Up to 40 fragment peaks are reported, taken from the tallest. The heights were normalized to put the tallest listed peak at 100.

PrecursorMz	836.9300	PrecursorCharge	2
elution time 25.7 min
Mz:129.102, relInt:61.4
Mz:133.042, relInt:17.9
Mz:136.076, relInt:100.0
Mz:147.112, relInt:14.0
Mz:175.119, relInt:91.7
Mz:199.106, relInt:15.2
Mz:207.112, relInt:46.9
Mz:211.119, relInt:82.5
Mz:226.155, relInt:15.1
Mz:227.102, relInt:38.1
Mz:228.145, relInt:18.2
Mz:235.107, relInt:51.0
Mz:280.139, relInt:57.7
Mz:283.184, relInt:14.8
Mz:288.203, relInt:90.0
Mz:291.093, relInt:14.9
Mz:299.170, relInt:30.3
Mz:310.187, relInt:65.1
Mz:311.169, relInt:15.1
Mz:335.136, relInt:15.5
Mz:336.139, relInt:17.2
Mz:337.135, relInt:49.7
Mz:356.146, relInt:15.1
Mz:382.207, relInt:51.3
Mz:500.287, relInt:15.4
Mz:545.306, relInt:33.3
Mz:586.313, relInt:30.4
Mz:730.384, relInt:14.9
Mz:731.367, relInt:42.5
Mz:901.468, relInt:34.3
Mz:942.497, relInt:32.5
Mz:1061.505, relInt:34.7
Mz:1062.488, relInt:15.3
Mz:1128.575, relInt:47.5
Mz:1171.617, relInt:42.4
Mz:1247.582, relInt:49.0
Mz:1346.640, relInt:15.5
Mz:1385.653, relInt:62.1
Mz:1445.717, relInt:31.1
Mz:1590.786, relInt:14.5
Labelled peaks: 133.04 -> C(cam) immonium, 175.12 -> y1, 211.12 -> b2-17, 228.15 -> b2, 288.20 -> y2, 310.19 -> b3-17, 545.31 -> y4, 731.37 -> y6, 901.47 -> y8, 942.50 -> b8, 1061.51 -> y9, 1247.58 -> y10, 1346.64 -> y11, 1385.65 -> b12, 1445.72 -> y12
Assignment: ARVVWC[Carbamidomethyl]AVGEQELR
Conf.: firm, 99%
Modified residues: carbamidomethylation on C6
Calculated monoisotopic mass: 1671.8515 Da
Precursor error: -3.6 ppm
Intensity explained: 47%
Protein: Lactotransferrin (LTF, P02788)
Position in protein: 362-375
Organism: Homo sapiens

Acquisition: Species of origin: Homo sapiens. Recorded for this sample: material: lung tissue; clinical group: lung squamous cell carcinoma tumor; method: label-free LC-MS/MS, Q Exactive, basic reversed-phase fractionation; fraction: bRPLC fraction 08. Protein digestion was performed with trypsin. Ions fragmented via HCD.